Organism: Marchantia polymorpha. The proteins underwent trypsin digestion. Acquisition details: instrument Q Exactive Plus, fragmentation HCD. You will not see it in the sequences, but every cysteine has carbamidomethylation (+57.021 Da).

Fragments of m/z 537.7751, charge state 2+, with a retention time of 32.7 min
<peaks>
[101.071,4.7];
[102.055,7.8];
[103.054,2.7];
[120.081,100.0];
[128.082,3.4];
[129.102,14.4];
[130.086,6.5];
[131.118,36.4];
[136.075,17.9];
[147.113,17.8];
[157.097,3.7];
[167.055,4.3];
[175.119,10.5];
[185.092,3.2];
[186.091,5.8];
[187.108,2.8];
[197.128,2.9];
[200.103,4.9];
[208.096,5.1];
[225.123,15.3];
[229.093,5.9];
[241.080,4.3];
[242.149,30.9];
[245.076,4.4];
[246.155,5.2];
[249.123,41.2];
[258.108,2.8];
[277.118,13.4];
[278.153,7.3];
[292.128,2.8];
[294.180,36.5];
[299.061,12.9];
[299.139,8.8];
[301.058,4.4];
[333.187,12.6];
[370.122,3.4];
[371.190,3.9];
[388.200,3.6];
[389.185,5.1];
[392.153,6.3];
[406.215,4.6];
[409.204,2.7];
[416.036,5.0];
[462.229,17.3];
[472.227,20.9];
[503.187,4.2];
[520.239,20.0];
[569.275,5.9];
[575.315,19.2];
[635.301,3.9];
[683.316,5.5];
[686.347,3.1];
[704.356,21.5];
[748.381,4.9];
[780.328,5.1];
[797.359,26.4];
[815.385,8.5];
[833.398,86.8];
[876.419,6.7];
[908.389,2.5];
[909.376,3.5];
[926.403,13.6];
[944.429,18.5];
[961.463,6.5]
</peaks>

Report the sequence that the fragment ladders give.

The 2+ precursor ion, m/z 537.7751, has neutral mass 1073.536 Da.

y series, C-terminal residue first, counted from water plus a proton (19.018):
y1 175.119: +156.101 = R
y2 246.155: +71.036 = A
y3 333.187: +87.032 = S
y4 462.229: +129.042 = E
y5 575.315: +113.086 = L/I
y6 704.356: +129.041 = E
y7 833.398: +129.042 = E
y8 961.463: +128.065 = Q
Difference between MH+ and the last y ion: 113.08 = L/I

b series, read from the N-terminus, beginning at a proton (1.007):
b2 242.149: +241.142 = possibly L/I + Q
b3 371.190: +129.041 = E

So the match is LQEELESAR, and its mass works out to 1073.535 Da. Note that the steps do not separate L from I.

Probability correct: 0.99
What each peak is: y1 +R = 175.12; y2 +A = 246.16; y3 +S = 333.19; y4 +E = 462.23; y5 +L = 575.32; y6 +E = 704.36; y7 +E = 833.40; y8 +Q = 961.46; b2 +LQ = 242.15; b3 +E = 371.19; y6-H2O = 686.35; y7-H2O = 815.39; y8-NH3 = 944.43; y8-H2O++ = 472.23; b2-NH3 = 225.12; Q immonium = 101.07; E immonium = 102.06
Likely co-fragmented peptide: FENNYQMK/2 at m/z 537.24, with y1 = 147.11; b2 = 277.12; y2 = 278.15; y4 = 569.28; y5 = 683.32; y6 = 797.36; y7 = 926.40